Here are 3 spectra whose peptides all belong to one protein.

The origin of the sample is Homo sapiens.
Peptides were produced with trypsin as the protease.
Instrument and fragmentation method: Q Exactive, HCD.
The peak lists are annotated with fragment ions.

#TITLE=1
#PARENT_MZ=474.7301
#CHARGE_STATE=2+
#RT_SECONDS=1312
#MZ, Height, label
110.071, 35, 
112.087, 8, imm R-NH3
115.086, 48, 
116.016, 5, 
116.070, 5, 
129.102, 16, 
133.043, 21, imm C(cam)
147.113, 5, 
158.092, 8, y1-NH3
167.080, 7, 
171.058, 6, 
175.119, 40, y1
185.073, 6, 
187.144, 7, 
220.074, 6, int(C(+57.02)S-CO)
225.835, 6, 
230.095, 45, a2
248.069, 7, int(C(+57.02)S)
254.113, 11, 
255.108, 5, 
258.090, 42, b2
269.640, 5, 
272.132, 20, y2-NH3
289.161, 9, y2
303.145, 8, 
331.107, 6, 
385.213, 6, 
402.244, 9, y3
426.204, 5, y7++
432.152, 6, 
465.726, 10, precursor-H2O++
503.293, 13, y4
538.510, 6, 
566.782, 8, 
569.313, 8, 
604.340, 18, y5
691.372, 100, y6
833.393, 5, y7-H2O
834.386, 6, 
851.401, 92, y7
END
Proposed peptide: PC(+57.02)STTINR
Certainty: 0.99
Could also be: -

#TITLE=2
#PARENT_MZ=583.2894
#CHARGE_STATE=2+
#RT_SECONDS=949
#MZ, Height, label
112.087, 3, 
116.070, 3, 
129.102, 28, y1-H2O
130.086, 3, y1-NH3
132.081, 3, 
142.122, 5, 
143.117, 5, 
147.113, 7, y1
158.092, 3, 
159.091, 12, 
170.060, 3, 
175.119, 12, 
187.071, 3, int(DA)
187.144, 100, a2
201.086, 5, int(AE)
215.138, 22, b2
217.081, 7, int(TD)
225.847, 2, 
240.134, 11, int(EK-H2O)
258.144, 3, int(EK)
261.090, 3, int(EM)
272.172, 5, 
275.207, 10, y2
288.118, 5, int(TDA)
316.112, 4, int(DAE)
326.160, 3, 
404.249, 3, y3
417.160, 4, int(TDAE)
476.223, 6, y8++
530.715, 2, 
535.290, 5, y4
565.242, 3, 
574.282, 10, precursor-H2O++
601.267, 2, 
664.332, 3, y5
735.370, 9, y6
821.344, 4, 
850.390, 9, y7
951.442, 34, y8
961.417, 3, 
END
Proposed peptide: TLTDAEMEKK
Certainty: 0.99
Could also be: -

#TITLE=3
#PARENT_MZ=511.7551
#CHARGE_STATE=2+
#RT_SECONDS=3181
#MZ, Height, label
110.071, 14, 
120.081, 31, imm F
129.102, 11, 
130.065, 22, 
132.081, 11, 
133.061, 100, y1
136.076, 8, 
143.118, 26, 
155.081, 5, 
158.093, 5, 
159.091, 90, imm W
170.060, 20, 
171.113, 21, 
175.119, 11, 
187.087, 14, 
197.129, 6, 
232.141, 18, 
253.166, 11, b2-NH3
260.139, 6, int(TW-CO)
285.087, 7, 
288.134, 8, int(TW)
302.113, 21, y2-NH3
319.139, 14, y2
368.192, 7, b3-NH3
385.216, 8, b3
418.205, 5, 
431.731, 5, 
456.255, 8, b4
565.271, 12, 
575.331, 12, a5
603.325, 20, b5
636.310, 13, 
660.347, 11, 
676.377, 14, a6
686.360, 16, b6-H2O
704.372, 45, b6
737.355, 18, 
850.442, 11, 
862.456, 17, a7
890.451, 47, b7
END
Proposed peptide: LRDAFTWN
Certainty: 0.99
Could also be: -

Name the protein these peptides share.
SWI/SNF-related matrix-associated actin-dependent regulator of chromatin subfamily B member 1 (SMARCB1, Q12824).

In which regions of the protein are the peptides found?
PCSTTINR (146-153), LRDAFTWN (200-207), TLTDAEMEKK (355-364).

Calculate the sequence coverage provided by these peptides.
Sequence coverage: 26/385 residues, 7%.